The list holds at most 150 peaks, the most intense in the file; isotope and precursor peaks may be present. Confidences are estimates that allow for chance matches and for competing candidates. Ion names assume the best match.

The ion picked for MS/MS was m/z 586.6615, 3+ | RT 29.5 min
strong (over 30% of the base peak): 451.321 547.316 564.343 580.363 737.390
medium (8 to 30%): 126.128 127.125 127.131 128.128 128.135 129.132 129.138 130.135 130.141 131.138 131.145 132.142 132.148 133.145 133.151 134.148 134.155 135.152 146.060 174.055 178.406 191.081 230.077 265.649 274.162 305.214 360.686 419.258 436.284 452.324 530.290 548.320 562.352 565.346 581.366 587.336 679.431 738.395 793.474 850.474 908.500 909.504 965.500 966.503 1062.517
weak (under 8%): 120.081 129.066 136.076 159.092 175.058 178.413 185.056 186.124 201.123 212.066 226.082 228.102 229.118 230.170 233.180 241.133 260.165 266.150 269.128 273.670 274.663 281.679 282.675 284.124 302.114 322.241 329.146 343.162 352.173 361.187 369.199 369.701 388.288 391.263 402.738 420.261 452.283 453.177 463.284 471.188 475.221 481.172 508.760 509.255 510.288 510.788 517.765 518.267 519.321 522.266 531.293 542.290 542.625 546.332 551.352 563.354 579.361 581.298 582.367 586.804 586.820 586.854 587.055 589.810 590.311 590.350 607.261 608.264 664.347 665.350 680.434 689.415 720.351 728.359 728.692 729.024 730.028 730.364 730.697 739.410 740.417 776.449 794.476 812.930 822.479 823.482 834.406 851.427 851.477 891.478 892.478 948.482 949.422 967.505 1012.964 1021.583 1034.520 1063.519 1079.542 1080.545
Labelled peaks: 451.32: y(1); 580.36: y(2); 679.43: y(3); 793.47: y(4); 908.50: y(5); 1021.58: y(6); 419.26: b(1); 547.32: b(2); 737.39: b(3); 850.47: b(4); 965.50: b(5); 1079.54: b(6); 562.35: y(2)-H2O; 281.68: y(2)-H2O++; 776.45: y(4)-NH3; 891.48: y(5)-NH3; 530.29: b(2)-NH3; 948.48: b(5)-NH3; 1062.52: b(6)-NH3; 391.26: a(1); 519.32: a(2); 822.48: a(4); 201.12: int. ID-CO; 229.12: int. ID; 230.08: int. DN; 329.15: int. DNV; 343.16: int. IDN; 159.09: W immonium; 305.21: tag ion; 126.13: tag reporter; 127.13: tag reporter; 127.13: tag reporter; 128.13: tag reporter; 128.14: tag reporter; 129.13: tag reporter; 129.14: tag reporter; 130.14: tag reporter; 130.14: tag reporter; 131.14: tag reporter; 131.15: tag reporter; 132.14: tag reporter; 132.15: tag reporter; 133.15: tag reporter; 133.15: tag reporter; 134.15: tag reporter; 134.16: tag reporter; 135.15: tag reporter; 420.26: b(1) isotope; 452.32: y(1) isotope; 531.29: b(2)-NH3 isotope; 548.32: b(2) isotope; 563.35: y(2)-H2O isotope; 581.37: y(2) isotope; 582.37: y(2) 2nd isotope; 680.43: y(3) isotope; 738.40: b(3) isotope; 794.48: y(4) isotope; 823.48: a(4) isotope; 851.48: b(4) isotope; 892.48: y(5)-NH3 isotope; 909.50: y(5) isotope; 966.50: b(5) isotope; 967.51: b(5) 2nd isotope; 1063.52: b(6)-NH3 isotope; 1080.55: b(6) isotope
Candidates, best first:
#1 (tmtpro)-NQW(kyn)IDNVEK(tmtpro) (highly likely, 90%)
Calculated mass: 1756.9605 Da; Explained intensity: 67%; Cleavages seen: 8 of 8; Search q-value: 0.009; Organism: Homo sapiens; Measured neutral mass: 1756.963 Da

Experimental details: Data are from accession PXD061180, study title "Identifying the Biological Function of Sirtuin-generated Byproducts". Sample source (organism): Homo sapiens. The sample: strain: HCT116; material: cell lysate; extract: soluble fraction after 48-58 °C heat gradient; multiplexed treatments: water control, O-acetyl-ADP-ribose, ADP-ribose, nicotinamide, NAD, AMP (1 mM each). Peptides were generated by digestion with trypsin. Fragmentation was carried out by HCD, with Orbitrap Fusion Lumos as the instrument.